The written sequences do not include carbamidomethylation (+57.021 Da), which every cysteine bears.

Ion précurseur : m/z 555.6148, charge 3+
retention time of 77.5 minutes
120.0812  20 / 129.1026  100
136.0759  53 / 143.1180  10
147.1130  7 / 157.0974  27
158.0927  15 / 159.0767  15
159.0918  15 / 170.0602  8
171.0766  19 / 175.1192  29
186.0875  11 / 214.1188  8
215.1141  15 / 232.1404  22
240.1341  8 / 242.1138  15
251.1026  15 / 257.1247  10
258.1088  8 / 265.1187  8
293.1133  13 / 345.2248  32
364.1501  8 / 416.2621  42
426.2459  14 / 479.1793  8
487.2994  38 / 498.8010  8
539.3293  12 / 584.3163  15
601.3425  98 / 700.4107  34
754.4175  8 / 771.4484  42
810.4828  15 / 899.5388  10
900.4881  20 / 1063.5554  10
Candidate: GVTSAADYEAVNAAIGR (confidence 99%)
Modifications: none
Formula: C70H113N21O26
Calculated monoisotopic mass: 1663.8166 Da
Bonds covered: 11 of 16
Neutral mass: 1663.823 Da
Interpreted peaks:
- a(2)+, 129.1026
- Imm-Y, 136.0759
- b(2)+, 157.0974
- y(1)-NH3+, 158.0927
- internal-SA, 159.0767
- y(1)+, 175.1192
- internal-NA, 186.0875
- internal-VN, 214.1188
- y(2)-NH3+, 215.1141
- y(2)+, 232.1404
- b(3)-H2O+, 240.1341
- internal-NAA, 257.1247
- internal-AAD, 258.1088
- internal-YE-CO, 265.1187
- internal-YE, 293.1133
- y(3)+, 345.2248
- internal-YEA, 364.1501
- y(4)+, 416.2621
- internal-ADYE, 479.1793
- y(5)+, 487.2994
- y(6)-NH3+, 584.3163
- y(6)+, 601.3425
- y(7)+, 700.4107
- y(8)-NH3+, 754.4175
- y(8)+, 771.4484
- y(9)+, 900.4881
- y(10)+, 1063.5554

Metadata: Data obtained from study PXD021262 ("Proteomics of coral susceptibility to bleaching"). Sample conditions: organism: Montipora capitata; material: coral tissue and skeletal matrix. The peptides come from proteins digested with trypsin. Fragmentation was carried out by HCD, with Q Exactive as the instrument.